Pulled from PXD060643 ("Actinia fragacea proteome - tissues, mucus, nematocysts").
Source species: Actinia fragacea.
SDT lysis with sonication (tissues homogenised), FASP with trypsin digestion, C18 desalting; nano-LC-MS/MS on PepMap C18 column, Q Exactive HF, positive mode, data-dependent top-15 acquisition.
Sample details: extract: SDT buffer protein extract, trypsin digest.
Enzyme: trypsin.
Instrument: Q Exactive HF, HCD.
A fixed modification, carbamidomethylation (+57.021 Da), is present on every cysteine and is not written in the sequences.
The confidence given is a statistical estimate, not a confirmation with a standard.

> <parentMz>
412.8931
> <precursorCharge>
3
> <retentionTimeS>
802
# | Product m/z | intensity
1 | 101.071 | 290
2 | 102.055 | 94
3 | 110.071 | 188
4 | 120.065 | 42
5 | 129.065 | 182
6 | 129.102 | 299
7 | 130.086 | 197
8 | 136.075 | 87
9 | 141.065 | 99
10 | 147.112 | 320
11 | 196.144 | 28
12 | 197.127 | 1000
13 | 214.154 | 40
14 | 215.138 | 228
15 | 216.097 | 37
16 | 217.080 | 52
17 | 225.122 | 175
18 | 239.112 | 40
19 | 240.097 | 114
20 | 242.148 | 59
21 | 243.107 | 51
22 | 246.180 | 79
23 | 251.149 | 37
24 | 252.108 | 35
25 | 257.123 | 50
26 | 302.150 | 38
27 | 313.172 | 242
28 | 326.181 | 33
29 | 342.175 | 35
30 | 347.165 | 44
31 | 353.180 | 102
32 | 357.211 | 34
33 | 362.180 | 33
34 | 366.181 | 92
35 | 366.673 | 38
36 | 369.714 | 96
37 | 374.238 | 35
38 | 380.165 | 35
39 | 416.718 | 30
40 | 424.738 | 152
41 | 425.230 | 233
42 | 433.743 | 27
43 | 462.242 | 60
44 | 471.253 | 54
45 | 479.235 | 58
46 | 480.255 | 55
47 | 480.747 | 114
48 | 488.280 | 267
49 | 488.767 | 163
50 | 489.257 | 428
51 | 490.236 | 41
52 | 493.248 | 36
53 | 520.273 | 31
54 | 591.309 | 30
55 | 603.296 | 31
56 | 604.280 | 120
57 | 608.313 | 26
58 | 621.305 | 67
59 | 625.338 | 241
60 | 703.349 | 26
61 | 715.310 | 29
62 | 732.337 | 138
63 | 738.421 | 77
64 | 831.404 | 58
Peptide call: ELQQLHNQVK (0.99)
PTMs: none | Elemental formula: C53H89N17O17 | Monoisotopic mass: 1235.6622 Da | Error: -3.8 ppm | Cleavages seen: 7 of 9 | Neutral mass: 1235.657 Da | Order not fixed by the main ion series: E1-Q3
Peak assignments:
mz,ion
101.07,Q immonium
102.06,a1
110.07,H immonium
129.10,y1-H2O
130.09,y1-NH3
147.11,y1
214.15,int LQ-CO
215.14,a2
225.12,b2-H2O
242.15,int LQ
243.11,int NQ
246.18,y2
251.15,int LH
252.11,int HN
257.12,int QQ
313.17,y5²⁺
342.18,int NQV
353.18,b3-H2O
357.21,y3-NH3
369.71,y6²⁺
374.24,y3
380.17,int HNQ
425.23,y7-NH3²⁺
433.74,y7²⁺
471.25,y4-NH3
479.24,int HNQV
488.28,y4
489.26,y8-NH3²⁺
493.25,int QLHN
608.31,y5-NH3
625.34,y5
738.42,y6